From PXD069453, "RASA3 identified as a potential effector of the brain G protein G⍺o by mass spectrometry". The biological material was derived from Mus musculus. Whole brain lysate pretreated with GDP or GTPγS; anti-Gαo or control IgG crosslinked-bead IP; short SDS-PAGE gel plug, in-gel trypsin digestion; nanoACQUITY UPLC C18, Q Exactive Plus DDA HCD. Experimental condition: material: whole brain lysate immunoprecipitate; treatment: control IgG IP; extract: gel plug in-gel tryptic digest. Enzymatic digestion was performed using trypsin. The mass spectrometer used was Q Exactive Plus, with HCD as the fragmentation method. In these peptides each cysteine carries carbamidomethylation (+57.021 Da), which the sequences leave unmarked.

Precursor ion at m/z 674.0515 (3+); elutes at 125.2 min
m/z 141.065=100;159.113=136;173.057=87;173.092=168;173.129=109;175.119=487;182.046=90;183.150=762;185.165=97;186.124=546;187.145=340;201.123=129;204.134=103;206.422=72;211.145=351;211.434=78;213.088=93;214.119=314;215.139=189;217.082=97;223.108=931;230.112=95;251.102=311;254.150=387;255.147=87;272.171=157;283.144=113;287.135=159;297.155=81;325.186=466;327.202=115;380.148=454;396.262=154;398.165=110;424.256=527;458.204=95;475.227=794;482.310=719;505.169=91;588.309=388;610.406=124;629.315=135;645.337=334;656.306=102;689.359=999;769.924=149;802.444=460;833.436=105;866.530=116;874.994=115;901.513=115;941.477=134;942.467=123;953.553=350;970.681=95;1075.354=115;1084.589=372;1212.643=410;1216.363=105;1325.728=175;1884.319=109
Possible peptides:
  GTLPLNVIQMSQQKPLPR	99%
PTMs: none
Explained intensity: 32%
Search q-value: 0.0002
Source protein: Protein shisa-6 (Shisa6, Q3UH99)
Protein's organism: Mus musculus
Neutral mass: 2019.133 Da
Residues the ladder does not order: G1-V7, P15-L16
Annotation:
y1 175.119
y2 272.171
y4 482.310
y5 610.406
y7 866.530
y8 953.553
y9 1084.589
y10 1212.643
y11 1325.728
b14²⁺ 769.924
b16²⁺ 874.994
y2-NH3 255.147
b2-H2O 141.065
b3-H2O 254.150
PLN internal 325.186
LNV internal 327.202
PLNV internal 424.256